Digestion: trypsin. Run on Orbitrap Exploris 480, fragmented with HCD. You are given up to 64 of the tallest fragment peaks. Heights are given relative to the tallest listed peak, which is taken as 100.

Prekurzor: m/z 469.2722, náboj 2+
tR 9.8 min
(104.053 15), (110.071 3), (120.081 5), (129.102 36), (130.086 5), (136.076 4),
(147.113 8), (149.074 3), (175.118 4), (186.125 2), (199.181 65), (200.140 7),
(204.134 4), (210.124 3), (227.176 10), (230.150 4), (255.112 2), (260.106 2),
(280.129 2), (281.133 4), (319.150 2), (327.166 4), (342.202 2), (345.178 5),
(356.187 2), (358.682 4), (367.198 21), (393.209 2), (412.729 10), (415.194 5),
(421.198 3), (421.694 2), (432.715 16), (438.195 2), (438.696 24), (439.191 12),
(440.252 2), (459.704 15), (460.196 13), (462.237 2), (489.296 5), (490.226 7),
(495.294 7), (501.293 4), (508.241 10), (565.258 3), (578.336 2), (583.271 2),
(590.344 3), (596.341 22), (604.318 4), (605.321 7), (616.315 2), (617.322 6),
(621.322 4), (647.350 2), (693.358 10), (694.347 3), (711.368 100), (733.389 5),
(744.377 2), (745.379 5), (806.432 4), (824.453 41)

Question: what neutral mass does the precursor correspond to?
That works out to 936.530 Da: (m/z − 1.00728) × 2.

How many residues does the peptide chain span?
Length: 8 residues.

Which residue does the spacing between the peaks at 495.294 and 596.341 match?
The match is threonine (T): gap 101.047, residue mass 101.048.

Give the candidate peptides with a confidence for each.
IIDTKYGK
How sure: confident

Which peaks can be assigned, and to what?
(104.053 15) [?], (110.071 3) [?], (120.081 5) [?], (129.102 36) [y1-H2O], (130.086 5) [y1-NH3], (136.076 4) [Y immonium],
(147.113 8) [y1], (149.074 3) [?], (175.118 4) [?], (186.125 2) [y2-H2O], (199.181 65) [a2], (200.140 7) [?],
(204.134 4) [y2], (210.124 3) [?], (227.176 10) [b2], (230.150 4) [internal TK], (255.112 2) [?], (260.106 2) [?],
(280.129 2) [?], (281.133 4) [?], (319.150 2) [?], (327.166 4) [internal DTK-H2O], (342.202 2) [b3], (345.178 5) [internal DTK],
(356.187 2) [y6++], (358.682 4) [?], (367.198 21) [y3], (393.209 2) [?], (412.729 10) [y7++], (415.194 5) [?],
(421.198 3) [?], (421.694 2) [?], (432.715 16) [?], (438.195 2) [?], (438.696 24) [?], (439.191 12) [?],
(440.252 2) [?], (459.704 15) [?], (460.196 13) [?], (462.237 2) [?], (489.296 5) [?], (490.226 7) [?],
(495.294 7) [y4], (501.293 4) [?], (508.241 10) [internal DTKY], (565.258 3) [?], (578.336 2) [y5-H2O], (583.271 2) [?],
(590.344 3) [?], (596.341 22) [y5], (604.318 4) [?], (605.321 7) [?], (616.315 2) [?], (617.322 6) [?],
(621.322 4) [?], (647.350 2) [?], (693.358 10) [y6-H2O], (694.347 3) [y6-NH3], (711.368 100) [y6], (733.389 5) [?],
(744.377 2) [?], (745.379 5) [?], (806.432 4) [?], (824.453 41) [y7]